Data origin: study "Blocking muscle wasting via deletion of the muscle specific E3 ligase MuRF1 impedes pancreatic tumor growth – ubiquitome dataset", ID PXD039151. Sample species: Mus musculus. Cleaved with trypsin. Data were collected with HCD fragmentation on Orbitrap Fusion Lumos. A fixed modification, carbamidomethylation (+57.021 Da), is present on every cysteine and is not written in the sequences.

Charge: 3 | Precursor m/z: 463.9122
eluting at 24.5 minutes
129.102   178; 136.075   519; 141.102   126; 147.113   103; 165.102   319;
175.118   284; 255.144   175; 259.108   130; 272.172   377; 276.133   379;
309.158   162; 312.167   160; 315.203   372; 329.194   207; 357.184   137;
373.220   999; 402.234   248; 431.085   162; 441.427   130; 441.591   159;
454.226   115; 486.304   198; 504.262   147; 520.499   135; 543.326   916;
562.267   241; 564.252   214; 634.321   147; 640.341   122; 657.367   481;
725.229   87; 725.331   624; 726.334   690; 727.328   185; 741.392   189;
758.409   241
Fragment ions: y1 175.118; y2-NH3 255.144; b2-NH3 259.108; y2 272.172; b2 276.133; y3 373.220; y4 486.304; y5 543.326; y6-NH3 640.341; y6 657.367; y7-NH3 741.392; y7 758.409
Matches:
* FQNK[+114.0429]TNGITPR (confident, 99%)
Mods: a diglycine remnant of ubiquitin on K4; Calculated monoisotopic mass: 1388.7161 Da; Error: -0.9 ppm; Intensity explained: 45%; Cleavages seen: 8 of 10; Observed mass: 1388.715 Da; Stretches of unproven order: F1-Q2, N3-K4